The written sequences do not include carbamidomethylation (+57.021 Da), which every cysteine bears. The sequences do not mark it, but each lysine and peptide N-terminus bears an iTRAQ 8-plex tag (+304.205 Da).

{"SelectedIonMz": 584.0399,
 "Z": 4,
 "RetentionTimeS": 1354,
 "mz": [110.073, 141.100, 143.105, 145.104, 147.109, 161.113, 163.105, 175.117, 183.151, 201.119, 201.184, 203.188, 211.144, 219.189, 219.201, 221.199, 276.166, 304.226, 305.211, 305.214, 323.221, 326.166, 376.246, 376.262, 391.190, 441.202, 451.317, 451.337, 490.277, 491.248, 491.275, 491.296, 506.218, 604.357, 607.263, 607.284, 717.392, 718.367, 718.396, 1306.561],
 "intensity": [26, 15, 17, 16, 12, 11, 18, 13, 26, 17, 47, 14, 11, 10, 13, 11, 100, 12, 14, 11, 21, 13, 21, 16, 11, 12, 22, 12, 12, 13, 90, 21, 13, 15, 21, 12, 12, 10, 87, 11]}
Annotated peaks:
y1 175.12
y2 276.17
y3 391.19
y4 506.22
y5 607.26
y11 1306.56
b1 376.25
b2 491.28
b3 604.36
b4 718.40
internal-PL 211.14
internal-PLD 326.17
tag ion 305.21
Candidate peptides:
1. ADLNVPLDDNQNITDDTR, almost certain, 99%
Mods: only the fixed ones | Error: -6.2 ppm | Explained intensity: 49% | Cleavages seen: 10 of 17 | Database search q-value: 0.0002 | Measured neutral mass: 2332.130 Da

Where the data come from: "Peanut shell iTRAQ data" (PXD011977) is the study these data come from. The sample derives from Arachis hypogaea. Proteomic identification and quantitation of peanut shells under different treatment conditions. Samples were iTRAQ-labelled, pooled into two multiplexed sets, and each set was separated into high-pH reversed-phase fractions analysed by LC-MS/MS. Proteins were subjected to digestion with trypsin. Instrument = TripleTOF 5600.